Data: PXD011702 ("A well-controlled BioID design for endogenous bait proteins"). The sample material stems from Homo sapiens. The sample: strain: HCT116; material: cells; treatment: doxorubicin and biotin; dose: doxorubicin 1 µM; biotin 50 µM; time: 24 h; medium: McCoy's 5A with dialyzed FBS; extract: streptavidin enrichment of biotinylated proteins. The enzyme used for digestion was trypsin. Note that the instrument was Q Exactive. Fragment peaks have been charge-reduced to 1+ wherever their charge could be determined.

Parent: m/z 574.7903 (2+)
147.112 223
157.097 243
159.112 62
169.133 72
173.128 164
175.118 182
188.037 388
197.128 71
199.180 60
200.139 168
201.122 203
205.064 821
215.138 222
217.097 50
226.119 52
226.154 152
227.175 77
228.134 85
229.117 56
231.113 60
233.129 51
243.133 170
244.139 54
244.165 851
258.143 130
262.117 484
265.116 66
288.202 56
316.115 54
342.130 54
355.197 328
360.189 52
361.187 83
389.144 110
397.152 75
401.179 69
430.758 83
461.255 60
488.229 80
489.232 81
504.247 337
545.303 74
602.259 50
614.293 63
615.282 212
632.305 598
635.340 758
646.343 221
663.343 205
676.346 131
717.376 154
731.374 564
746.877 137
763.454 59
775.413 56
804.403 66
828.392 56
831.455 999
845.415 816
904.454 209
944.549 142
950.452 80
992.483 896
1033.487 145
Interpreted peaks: 147.11 y1 +K, 244.17 y2 +P, 504.25 y4 +ME, 632.31 y5 +Q, 731.37 y6 +V, 845.42 y7 +N, 992.48 y8 +F, 157.10 b2 +GV, 226.15 y2-H2O, 355.20 y3-H2O, 614.29 y5-H2O, 615.28 y5-NH3, 828.39 y7-NH3, 488.23 y8-NH3++, 401.18 b4-NH3, 361.19 int VFN
Sequences that fit: {"GVFNVQMEPK": "99%"}
Molecular formula: C51H81N13O15S
Calculated monoisotopic mass: 1147.5696 Da
Mass error: -3.1 ppm
Cleavages seen: 7 of 9
Measured neutral mass: 1147.566 Da